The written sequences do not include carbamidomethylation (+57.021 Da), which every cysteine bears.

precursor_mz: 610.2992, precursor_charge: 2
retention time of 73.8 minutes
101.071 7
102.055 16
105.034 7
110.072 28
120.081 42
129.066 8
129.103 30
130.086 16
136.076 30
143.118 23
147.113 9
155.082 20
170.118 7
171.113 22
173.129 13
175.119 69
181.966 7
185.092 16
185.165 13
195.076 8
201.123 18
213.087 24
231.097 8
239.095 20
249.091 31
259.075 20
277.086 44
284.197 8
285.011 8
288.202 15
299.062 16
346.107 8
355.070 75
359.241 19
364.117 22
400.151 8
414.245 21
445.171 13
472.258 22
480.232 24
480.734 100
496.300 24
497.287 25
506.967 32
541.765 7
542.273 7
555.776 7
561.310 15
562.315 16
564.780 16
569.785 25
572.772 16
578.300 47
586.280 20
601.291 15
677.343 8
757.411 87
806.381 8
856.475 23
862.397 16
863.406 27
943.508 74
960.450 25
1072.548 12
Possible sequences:
  M(+15.99)ESVFNHAIR (very strong, 99%)
Modified residues: oxidation on M1
Formula: C52H82N16O16S
Monoisotopic mass: 1218.5815 Da
Matched intensity: 45%
Backbone bonds with an ion: 8 of 9
Neutral mass: 1218.584 Da
Peak assignments:
y_1+	175.119
y_2+	288.202
y_3+	359.241
y_4+	496.300
y_6+	757.411
y_7+	856.475
y_8+	943.508
y_8++	472.258
y_9+	1072.548
b_2+	277.086
b_3+	364.117
b_2-CH4SO+	213.087
b_2-H2O+	259.075
b_3-H2O+	346.107
b_4-H2O+	445.171
a_2+	249.091
precursor-CH4SO++	578.300
precursor-H2O++	601.291
immonium E	102.055
immonium H	110.072
immonium F	120.081

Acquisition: The sample was taken from Homo sapiens. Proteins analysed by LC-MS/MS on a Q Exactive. Conditions of this sample: method: Q Exactive, LC-MS/MS. Proteins were proteolysed with trypsin. Ion dissociation was performed by HCD.